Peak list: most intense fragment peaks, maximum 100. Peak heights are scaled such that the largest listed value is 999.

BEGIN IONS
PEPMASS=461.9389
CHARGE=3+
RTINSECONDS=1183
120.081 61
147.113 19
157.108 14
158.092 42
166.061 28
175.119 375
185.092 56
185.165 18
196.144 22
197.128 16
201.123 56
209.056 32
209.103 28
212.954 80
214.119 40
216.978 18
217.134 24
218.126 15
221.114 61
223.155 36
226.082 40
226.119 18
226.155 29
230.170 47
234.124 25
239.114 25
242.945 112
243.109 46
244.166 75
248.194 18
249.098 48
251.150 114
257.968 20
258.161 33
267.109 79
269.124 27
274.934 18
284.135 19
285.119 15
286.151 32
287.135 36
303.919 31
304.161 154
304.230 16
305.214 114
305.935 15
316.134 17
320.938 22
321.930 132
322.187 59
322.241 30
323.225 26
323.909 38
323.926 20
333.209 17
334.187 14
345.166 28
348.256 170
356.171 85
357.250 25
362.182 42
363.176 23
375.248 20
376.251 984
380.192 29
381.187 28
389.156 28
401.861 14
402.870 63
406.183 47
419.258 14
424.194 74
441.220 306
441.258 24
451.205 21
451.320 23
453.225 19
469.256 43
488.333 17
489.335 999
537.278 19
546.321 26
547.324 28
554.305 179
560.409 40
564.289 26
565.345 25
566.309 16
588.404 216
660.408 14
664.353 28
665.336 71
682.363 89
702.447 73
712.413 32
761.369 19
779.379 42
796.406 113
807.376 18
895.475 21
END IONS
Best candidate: [+304.2071]-ALVNQLHER
Chance of being right: 99%
Modifications: a TMTpro tag on the N-terminus
Monoisotopic mass: 1382.7955 Da
Error: -0.4 ppm
Explained intensity: 69%
Cleavages seen: 8 of 8
Protein: Methylcrotonoyl-CoA carboxylase beta chain, mitochondrial (Mccc2, Q5XIT9)
Neutral mass: 1382.795 Da
Order taken from the database: none
Peak identities:
- b2, 489.335
- b1, 376.251
- y1, 175.119
- y3, 441.220
- b3, 588.404
- y4, 554.305
- a1, 348.256
- y2, 304.161
- whole tag, 305.214
- internal LH, 251.150
- y6, 796.406
- y5, 682.363
- internal HE, 267.109
- y3-NH3, 424.194
- b4, 702.447
- y5-NH3, 665.336
- y3²⁺, 221.114
- internal HE-H2O, 249.098
- internal NQ, 243.109
- y6-NH3, 779.379
- y1-NH3, 158.092
- internal LHE-H2O, 362.182
- a3, 560.409
- internal VN, 214.119
- internal LH-CO, 223.155
- y2-NH3, 287.135
- y2-H2O, 286.151
- internal LHE, 380.192
- y5-H2O, 664.353
- internal HE-CO, 239.114
- y7, 895.475
- y4-NH3, 537.278
- y1-H2O, 157.108

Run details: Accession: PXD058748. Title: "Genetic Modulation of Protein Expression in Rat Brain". Organism(s): Rattus norvegicus. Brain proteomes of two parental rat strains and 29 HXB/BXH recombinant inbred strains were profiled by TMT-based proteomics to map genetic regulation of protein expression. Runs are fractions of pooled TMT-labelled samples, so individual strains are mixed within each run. Sample conditions: material: whole brain. Protease: trypsin. The peptide ions were fragmented by HCD; the mass spectrometer was Orbitrap Fusion.